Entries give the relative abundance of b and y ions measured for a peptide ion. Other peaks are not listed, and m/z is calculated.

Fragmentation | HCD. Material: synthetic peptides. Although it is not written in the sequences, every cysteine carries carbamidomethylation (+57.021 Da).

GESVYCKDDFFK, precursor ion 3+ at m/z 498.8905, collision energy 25
147.113	3	y1
187.071	20	b2
274.103	2	b3
294.181	2	y2
336.155	1	y5 2+
373.172	1	b4
400.203	1	y6 2+
441.250	3	y3
480.218	8	y7 2+
556.277	2	y4
561.750	37	y8 2+
611.284	12	y9 2+
654.800	100	y10 2+
671.304	4	y5
719.321	1	y11 2+
799.398	3	y6
959.429	3	y7
1122.492	5	y8

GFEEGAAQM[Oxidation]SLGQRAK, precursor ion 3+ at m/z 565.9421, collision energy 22
205.097	27	b2
334.140	9	b3
380.227	1	y7 2+
453.745	1	y8 2+
463.182	7	b4
517.774	5	y9 2+
520.204	1	b5
553.293	15	y10 2+
588.811	9	y11 2+
591.241	2	b6
617.322	60	y12 2+
662.278	1	b7
681.843	63	y13 2+
746.365	100	y14 2+

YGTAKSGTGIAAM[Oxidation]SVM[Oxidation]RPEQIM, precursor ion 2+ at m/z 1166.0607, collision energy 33
221.092	26	b2
322.140	100	b3
393.177	46	b4
521.272	45	b5
608.304	89	b6
617.296	11	y5
665.325	22	b7
766.373	33	b8
773.397	15	y6
823.394	21	b9
936.479	61	b10
969.976	32	y18 2+
1007.516	30	b11
1078.553	17	b12
1084.529	18	y21 2+
1091.535	15	b21 2+
1253.569	20	y10
1324.606	30	y11
1395.643	37	y12
1810.850	16	y17

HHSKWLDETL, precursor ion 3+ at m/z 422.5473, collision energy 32
132.102	100	y1
138.066	3	b2 2+
233.150	11	y2
275.125	63	b2
338.669	10	b5 2+
362.157	10	b3
395.211	7	b6 2+
452.725	12	b7 2+
490.252	6	b4
676.331	4	b5
789.415	7	b6
904.477	4	y7

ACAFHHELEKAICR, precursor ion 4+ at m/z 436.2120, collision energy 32
175.119	28	y1
232.075	39	b2
303.112	7	b3
324.187	21	y5 2+
335.150	35	y2
385.869	14	y9 3+
388.708	8	y6 2+
431.556	63	y10 3+
445.250	15	y7 2+
448.234	55	y3
480.579	28	y11 3+
504.258	88	y12 3+
509.771	20	y8 2+
519.271	100	y4
557.601	61	y13 3+
578.301	80	y9 2+
612.285	6	b10 2+
646.830	37	y10 2+
720.364	18	y11 2+
755.883	6	y12 2+
776.408	19	y6
889.492	15	y7
1018.535	12	y8
1155.594	6	y9

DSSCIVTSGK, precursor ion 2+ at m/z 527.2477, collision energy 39
147.113	16	y1
203.066	29	b2
204.134	40	y2
290.098	1	b3
291.166	75	y3
382.702	3	y7 2+
392.214	100	y4
450.129	2	b4
491.282	81	y5
604.366	52	y6
764.397	19	y7
851.429	17	y8

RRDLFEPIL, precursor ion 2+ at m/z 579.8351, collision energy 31
132.102	6	y1
245.186	9	y2
271.164	4	b4 2+
313.210	5	b2
342.239	47	y3
344.698	14	b5 2+
409.219	100	b6 2+
428.236	15	b3
457.746	88	b7 2+
471.281	4	y4
514.288	63	b8 2+
541.320	2	b4
688.389	6	b5
817.432	28	b6

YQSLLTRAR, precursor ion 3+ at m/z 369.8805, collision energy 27
175.119	4	y1
201.632	1	y3 2+
246.156	1	y2
252.156	1	y4 2+
292.129	4	b2
308.698	4	y5 2+
365.240	5	y6 2+
379.161	1	b3
402.257	1	y3
408.756	100	y7 2+
472.785	48	y8 2+
503.305	2	y4
616.389	2	y5
729.473	1	y6
816.505	1	y7

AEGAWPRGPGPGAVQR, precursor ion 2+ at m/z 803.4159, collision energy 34
175.119	64	y1
201.087	10	b2
258.108	30	b3
329.146	29	b4
515.225	9	b5
546.307	19	y11 2+
703.376	100	y14 2+
768.379	10	b7
781.432	28	y8
838.453	42	y9
1204.586	15	b13
1303.654	12	b14
1431.713	14	b15

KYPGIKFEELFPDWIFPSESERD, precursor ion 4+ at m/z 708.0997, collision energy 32
134.045	1	y1
290.146	4	y2
292.166	18	b2
361.651	1	y6 2+
389.218	1	b3
410.178	72	y7 2+
419.188	2	y3
483.712	24	y8 2+
506.221	10	y4
546.790	1	b9 2+
559.324	6	b5
584.299	1	b14 3+
603.332	2	b10 2+
635.263	8	y5
676.866	10	b11 2+
687.419	1	b6
722.295	27	y6
725.392	1	b12 2+
775.393	1	b19 3+
782.906	25	b13 2+
819.348	100	y7
834.487	1	b7
875.946	17	b14 2+
932.488	5	b15 2+
966.416	25	y8
1006.022	1	b16 2+
1079.500	2	y9
1092.572	1	b9
1192.576	1	y19 2+
1205.656	2	b10
1352.725	3	b11

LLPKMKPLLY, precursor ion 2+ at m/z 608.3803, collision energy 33
182.081	88	y1
227.175	16	b2
295.165	11	y2
404.759	37	b7 2+
446.770	5	y7 2+
452.323	4	b4
495.296	100	y8 2+
505.302	11	y4
551.838	4	y9 2+
633.397	4	y5
764.438	21	y6
808.511	40	b7
892.532	14	y7
989.585	41	y8

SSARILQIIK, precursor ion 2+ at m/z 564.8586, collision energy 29
147.113	41	y1
260.197	31	y2
373.281	7	y3
378.722	35	b7 2+
402.210	2	b4
435.264	19	b8 2+
477.827	2	y8 2+
501.340	2	y4
515.294	2	b5
628.378	8	b6
727.508	3	y6
756.436	61	b7
869.520	100	b8
982.604	52	b9

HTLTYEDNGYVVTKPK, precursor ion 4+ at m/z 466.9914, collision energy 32
147.113	15	y1
239.114	60	b2
244.166	83	y2
286.692	6	y5 2+
336.226	12	y6 2+
352.198	24	b3
372.261	22	y3
417.219	22	y11 3+
446.269	14	y8 2+
453.246	75	b4
473.308	64	y4
503.290	11	y9 2+
560.803	23	y10 2+
572.377	100	y5
616.309	44	b5
625.325	15	y11 2+
671.445	72	y6
745.352	6	b6
834.508	9	y7
860.378	6	b7
891.530	12	y8
1031.443	3	b9